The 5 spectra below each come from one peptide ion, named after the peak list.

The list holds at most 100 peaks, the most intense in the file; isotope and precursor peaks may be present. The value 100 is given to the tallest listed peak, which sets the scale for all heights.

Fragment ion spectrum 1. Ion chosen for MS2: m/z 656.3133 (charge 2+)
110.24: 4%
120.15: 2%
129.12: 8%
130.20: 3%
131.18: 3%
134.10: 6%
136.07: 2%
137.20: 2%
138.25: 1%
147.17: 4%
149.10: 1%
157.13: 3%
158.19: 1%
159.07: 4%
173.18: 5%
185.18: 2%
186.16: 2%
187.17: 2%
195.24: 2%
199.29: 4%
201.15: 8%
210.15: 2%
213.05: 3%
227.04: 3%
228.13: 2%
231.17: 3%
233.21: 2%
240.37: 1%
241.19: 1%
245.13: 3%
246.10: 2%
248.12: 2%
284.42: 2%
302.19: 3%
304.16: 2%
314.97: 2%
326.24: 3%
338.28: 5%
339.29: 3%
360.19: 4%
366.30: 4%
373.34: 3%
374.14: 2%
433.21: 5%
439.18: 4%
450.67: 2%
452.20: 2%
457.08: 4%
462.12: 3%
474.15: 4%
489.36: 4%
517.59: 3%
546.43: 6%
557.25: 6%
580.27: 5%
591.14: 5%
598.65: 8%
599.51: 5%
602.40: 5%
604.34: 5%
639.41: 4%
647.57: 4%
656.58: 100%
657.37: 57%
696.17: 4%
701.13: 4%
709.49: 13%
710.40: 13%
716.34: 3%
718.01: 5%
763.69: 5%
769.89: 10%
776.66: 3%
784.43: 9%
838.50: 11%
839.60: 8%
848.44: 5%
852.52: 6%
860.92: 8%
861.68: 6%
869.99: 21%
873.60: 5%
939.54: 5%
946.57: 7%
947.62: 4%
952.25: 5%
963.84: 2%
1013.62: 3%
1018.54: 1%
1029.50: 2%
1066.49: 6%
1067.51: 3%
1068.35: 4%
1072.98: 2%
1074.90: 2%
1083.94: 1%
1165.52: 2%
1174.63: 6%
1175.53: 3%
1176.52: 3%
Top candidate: HC[+125.0477]NMVLENVK, probable, 90%
Annotation: 147.17 [y1] | 360.19 [y3] | 489.36 [y4] | 602.40 [y5] | 946.57 [y8] | 1174.63 [y9] | 366.30 [b2] | 1066.49 [b8] | 1165.52 [b9] | 129.12 [y1-18] | 462.12 [b3-18] | 338.28 [a2] | 452.20 [a3] | 647.57 [prec-18^2+] | 947.62 [y8 iso1] | 1067.51 [b8 iso1] | 1175.53 [y9 iso1]

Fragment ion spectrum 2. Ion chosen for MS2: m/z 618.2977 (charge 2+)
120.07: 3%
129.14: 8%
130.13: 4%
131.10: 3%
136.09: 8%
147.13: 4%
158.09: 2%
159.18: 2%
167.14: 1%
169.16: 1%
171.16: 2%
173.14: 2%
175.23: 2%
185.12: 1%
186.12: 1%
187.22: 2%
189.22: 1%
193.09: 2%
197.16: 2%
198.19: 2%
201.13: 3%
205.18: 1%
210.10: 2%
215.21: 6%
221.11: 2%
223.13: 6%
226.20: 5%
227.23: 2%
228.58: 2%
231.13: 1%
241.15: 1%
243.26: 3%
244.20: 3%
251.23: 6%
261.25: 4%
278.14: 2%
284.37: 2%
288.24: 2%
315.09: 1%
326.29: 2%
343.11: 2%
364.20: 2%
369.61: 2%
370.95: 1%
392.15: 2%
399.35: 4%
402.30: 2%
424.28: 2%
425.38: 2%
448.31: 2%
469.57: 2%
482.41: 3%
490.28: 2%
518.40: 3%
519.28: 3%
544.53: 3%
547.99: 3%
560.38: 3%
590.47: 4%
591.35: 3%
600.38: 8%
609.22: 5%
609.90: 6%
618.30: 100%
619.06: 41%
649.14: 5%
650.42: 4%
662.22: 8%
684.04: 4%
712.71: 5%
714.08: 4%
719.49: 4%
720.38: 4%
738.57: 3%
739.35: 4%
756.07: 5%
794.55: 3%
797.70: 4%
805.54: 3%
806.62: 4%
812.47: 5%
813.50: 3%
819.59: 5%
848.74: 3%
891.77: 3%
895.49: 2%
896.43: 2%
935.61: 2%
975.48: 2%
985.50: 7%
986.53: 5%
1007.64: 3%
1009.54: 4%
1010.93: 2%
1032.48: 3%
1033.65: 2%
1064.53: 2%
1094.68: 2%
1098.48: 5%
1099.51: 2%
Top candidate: HLC[+125.0477]AVYYNK, probable, 90%
Annotation: 147.13 [y1] | 261.25 [y2] | 424.28 [y3] | 985.50 [y7] | 1098.48 [y8] | 251.23 [b2] | 812.47 [b6] | 975.48 [b7] | 129.14 [y1-18] | 243.26 [y2-18] | 223.13 [a2] | 609.22 [prec-18^2+] | 136.09 [imm. Y] | 813.50 [b6 iso1] | 986.53 [y7 iso1] | 1099.51 [y8 iso1]

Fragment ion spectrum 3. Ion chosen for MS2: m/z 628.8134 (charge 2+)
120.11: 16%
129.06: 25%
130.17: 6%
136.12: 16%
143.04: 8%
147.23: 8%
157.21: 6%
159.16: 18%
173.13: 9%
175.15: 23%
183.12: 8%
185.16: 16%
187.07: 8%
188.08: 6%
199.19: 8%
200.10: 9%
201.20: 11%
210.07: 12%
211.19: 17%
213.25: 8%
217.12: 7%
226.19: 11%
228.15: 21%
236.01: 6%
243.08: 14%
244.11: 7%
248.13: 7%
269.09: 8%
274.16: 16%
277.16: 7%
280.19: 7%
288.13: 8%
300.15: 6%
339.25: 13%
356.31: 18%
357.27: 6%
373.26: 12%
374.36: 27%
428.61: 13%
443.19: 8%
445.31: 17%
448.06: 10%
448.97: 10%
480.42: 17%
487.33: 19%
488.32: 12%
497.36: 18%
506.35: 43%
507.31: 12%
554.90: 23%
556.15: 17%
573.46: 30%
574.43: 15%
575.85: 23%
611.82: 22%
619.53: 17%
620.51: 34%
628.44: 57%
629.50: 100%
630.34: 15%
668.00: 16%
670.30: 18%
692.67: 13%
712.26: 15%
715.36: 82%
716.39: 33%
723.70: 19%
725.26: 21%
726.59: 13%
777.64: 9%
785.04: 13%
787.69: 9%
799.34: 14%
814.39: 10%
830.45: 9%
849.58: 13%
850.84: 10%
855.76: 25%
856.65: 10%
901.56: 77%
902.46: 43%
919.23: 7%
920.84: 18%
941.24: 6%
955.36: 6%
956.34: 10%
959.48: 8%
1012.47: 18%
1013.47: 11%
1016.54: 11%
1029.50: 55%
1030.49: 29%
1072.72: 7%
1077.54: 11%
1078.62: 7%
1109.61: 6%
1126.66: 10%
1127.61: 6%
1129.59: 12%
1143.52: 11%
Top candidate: LNQWC[+125.0477]NVVR, probable, 90%
Annotation: 175.15 [y1] | 274.16 [y2] | 373.26 [y3] | 487.33 [y4] | 715.36 [y5] | 901.56 [y6] | 1029.50 [y7] | 1143.52 [y8] | 228.15 [b2] | 356.31 [b3] | 157.21 [y1-18] | 1012.47 [y7-17] | 210.07 [b2-18] | 211.19 [b2-17] | 339.25 [b3-17] | 200.10 [a2] | 955.36 [a7] | 159.16 [imm. W] | 357.27 [b3 iso1] | 716.39 [y5 iso1] | 902.46 [y6 iso1] | 1013.47 [y7-17 iso1] | 1030.49 [y7 iso1]

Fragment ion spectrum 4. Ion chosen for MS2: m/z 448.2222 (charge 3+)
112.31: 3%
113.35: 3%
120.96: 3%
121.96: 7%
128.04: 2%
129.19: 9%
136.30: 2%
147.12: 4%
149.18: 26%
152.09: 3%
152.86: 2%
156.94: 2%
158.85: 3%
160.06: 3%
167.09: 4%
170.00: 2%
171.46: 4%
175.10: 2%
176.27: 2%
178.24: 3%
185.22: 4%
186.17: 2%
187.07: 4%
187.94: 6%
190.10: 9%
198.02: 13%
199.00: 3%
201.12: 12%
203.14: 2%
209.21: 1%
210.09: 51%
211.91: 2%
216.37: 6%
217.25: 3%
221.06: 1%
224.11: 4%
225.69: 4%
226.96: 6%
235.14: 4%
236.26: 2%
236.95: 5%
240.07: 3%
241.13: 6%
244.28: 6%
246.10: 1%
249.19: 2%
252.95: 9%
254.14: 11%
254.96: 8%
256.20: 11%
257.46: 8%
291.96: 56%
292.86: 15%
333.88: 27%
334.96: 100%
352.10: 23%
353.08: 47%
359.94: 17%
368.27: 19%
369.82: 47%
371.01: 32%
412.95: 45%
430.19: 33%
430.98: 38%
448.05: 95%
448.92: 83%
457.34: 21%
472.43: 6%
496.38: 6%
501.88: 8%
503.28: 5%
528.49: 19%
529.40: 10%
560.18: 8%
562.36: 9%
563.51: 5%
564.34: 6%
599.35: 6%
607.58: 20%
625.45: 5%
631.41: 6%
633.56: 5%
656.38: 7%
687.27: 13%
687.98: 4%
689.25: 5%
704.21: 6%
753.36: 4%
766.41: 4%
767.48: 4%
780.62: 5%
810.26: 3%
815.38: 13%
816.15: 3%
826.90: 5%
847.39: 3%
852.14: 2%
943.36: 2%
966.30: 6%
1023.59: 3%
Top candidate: KC[+125.0477]NTDQAGRPK, probable, 90%
Annotation: 147.12 [y1] | 244.28 [y2] | 457.34 [y4] | 528.49 [y5] | 656.38 [y6] | 291.96 [y8^3+] | 607.58 [y10^2+] | 687.27 [b5] | 815.38 [b6] | 943.36 [b8] | 472.43 [b8^2+] | 129.19 [y1-18]

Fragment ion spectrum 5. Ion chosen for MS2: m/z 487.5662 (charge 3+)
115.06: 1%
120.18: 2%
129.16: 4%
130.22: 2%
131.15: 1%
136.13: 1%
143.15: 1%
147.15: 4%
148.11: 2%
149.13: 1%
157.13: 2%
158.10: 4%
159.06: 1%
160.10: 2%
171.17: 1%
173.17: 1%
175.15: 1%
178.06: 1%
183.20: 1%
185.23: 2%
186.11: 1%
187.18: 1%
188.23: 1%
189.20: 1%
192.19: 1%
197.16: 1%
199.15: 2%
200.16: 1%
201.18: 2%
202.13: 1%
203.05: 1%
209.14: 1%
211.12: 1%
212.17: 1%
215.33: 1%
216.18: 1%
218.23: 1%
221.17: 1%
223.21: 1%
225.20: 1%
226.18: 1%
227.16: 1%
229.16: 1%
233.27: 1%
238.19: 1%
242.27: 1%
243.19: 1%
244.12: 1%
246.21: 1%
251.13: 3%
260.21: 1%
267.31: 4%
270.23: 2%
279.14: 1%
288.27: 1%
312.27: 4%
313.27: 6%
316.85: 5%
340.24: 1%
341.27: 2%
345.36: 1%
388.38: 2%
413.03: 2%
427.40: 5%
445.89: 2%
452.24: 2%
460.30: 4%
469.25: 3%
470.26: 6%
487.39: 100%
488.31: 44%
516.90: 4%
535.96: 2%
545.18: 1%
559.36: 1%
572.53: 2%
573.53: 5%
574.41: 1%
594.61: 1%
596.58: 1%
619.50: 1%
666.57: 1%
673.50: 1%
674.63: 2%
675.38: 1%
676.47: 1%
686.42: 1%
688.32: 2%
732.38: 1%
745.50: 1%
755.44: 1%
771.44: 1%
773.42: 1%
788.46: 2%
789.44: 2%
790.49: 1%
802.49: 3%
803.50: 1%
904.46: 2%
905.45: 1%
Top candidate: EWLKDTC[+125.0477]GANAK, probable, 90%
Annotation: 147.15 [y1] | 218.23 [y2] | 460.30 [y5] | 688.32 [y6] | 789.44 [y7] | 904.46 [y8] | 516.90 [y9^2+] | 573.53 [y10^2+] | 666.57 [y11^2+] | 279.14 [b4^2+] | 773.42 [b6] | 129.16 [y1-18] | 790.49 [y7 iso1] | 905.45 [y8 iso1]

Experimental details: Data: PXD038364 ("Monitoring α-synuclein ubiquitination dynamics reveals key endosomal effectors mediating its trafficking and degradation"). Sample: Homo sapiens. Protein cleavage by trypsin. Low-resolution MS/MS; allow 0.5 m/z on fragment masses.